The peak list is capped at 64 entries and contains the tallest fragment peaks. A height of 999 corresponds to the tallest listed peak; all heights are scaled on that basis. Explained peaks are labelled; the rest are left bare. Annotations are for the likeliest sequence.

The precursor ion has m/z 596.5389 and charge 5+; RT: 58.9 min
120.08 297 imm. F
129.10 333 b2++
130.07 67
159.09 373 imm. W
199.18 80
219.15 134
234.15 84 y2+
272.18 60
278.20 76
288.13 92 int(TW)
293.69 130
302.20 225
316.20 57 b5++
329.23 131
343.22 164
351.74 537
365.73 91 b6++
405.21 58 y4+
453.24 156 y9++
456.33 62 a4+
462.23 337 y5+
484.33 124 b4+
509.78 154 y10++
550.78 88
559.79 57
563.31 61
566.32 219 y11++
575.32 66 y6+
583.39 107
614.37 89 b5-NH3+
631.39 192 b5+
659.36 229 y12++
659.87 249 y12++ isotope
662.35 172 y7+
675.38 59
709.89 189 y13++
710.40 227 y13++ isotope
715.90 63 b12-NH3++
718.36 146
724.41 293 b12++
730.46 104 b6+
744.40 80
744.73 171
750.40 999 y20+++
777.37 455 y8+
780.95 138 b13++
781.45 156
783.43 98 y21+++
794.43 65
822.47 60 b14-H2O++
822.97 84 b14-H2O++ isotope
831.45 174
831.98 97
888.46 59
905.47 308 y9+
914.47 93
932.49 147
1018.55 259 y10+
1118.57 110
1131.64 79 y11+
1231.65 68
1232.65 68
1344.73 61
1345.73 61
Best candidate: KKQVFVPYRDSVLTWLLKDSLGGNSK (secure, 99%)
PTMs: none | Molecular formula: C137H220N36O38 | Calculated mass: 2977.6389 Da | Precursor mass error: +6.4 ppm | Share of listed intensity explained: 66% | Backbone bonds with an ion: 16 of 25 | Source protein: Kinesin-like protein KIF16B (KIF16B, Q96L93) | Location: 303-328 | Organism: Homo sapiens | Neutral mass: 2977.658 Da

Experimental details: Species: Homo sapiens. Protein digestion was performed with trypsin. For these spectra the fragmentation method was HCD.